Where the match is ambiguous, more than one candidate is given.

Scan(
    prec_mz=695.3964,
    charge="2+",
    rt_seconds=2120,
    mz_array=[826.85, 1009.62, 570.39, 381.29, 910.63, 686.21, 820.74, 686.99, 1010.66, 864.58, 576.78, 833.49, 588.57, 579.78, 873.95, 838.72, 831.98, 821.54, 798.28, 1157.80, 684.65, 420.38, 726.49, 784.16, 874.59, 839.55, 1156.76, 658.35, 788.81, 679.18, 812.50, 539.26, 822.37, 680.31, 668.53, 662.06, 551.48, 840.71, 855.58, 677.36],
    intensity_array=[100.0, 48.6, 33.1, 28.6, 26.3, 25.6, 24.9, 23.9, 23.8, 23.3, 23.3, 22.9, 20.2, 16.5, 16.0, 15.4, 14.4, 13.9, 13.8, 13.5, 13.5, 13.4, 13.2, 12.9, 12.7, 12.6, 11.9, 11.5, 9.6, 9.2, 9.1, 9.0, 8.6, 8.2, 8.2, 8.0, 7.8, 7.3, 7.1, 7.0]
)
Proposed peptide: RAGAVDVGLAVFSK
Assignment confidence: 90%
Cleavages seen: 6 of 13 | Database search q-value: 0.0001 | Observed mass: 1388.778 Da | Residues whose order the peaks leave open: R1-D6, V7-G8, S13-K14
Fragment matches: y3 = 381.29, y5 = 551.48, b6 = 570.39, b8 = 726.49, b9^2 = 420.38, b10 = 910.63, b11 = 1009.62, b12 = 1156.76, b11+i = 1010.66

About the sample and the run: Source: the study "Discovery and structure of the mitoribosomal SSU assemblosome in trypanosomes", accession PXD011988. The sample comes from Trypanosoma brucei brucei TREU927. Experimental condition: strain: TREU927; material: affinity-purified mitoribosomal small subunit assembly intermediate. Peptides were generated by digestion with trypsin. Which instrument? LTQ Orbitrap Elite. The fragment scans are low resolution (about ±0.5 m/z).